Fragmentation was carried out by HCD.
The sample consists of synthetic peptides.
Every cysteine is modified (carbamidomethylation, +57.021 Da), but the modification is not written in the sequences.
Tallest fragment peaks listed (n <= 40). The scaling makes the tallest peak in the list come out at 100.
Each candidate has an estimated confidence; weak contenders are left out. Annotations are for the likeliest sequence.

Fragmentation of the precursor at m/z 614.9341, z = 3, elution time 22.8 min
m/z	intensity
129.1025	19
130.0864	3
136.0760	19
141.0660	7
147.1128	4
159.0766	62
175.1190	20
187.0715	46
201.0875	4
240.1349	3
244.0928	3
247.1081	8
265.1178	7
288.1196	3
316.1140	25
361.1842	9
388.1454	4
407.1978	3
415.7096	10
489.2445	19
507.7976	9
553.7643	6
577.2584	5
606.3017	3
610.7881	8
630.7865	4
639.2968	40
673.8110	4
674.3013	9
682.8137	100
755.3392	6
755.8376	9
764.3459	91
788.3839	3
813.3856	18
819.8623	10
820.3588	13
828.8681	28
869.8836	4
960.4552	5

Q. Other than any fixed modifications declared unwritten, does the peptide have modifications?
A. No.

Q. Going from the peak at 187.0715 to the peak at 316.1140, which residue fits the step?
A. The residue matching the gap of 129.0425 is glutamate (E), residue mass 129.0426.

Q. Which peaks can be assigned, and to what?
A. 136.08 is imm. Y, 159.08 is a2, 175.12 is y1, 187.07 is b2, 201.09 is AE internal, 244.09 is NE internal, 288.12 is a3, 316.11 is b3, 361.18 is y3, 388.15 is SGNE internal, 407.20 is y7-NH3^2, 415.71 is y7^2, 489.24 is y8^2, 553.76 is y9^2, 577.26 is y5, 610.79 is y10^2, 630.79 is y11-NH3^2, 639.30 is y11^2, 673.81 is y12-H2O^2, 674.30 is y12-NH3^2, 682.81 is y12^2, 755.34 is y13-H2O^2, 755.84 is y13-NH3^2, 764.35 is y13^2, 813.39 is y7-NH3, 819.86 is y14-H2O^2, 820.36 is y14-NH3^2, 828.87 is y14^2, 960.46 is y8-NH3

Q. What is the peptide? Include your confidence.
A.
1. DAEYSGNEFPRSEGER	firm, 99%